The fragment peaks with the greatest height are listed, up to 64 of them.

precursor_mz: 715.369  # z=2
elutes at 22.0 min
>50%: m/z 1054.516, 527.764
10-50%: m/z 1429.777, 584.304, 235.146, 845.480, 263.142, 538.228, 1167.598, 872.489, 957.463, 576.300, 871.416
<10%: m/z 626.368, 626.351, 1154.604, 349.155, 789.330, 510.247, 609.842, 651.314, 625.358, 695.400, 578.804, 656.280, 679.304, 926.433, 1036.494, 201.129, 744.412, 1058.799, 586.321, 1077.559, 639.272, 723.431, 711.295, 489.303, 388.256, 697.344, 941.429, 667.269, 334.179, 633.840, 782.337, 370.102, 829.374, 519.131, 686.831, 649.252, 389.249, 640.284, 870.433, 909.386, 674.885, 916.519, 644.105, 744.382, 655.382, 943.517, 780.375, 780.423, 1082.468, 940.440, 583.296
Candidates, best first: {"YVLPSEDHTIQK": 0.99}
Modifications: none | Elemental formula: C64H100N16O21 | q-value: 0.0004 | Order not shown by the fragments: E6-D7, I10-K12
Assigned peaks: {"a2": 235.146, "b2": 263.142, "y3": 388.256, "y4": 489.303, "y9++": 527.764, "y10++": 584.304, "y5": 626.368, "y11++": 633.840, "PSEDHT internal": 667.269, "y7": 870.433, "y8-NH3": 940.440, "b8": 941.429, "y8": 957.463, "y9-H2O": 1036.494, "y9": 1054.516, "y10": 1167.598}

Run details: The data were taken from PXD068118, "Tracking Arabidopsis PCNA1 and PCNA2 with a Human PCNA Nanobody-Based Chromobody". This sample is of Arabidopsis thaliana origin. Conditions of this sample: material: flower buds; genotype: pPCNA1-PCNA1-TagRFP expressing; treatment: pull-down with RFP-Trap; extract: formaldehyde cross-linked RFP-Trap immunoprecipitate. Peptides were produced with trypsin as the protease. Instrument | timsTOF Pro 2.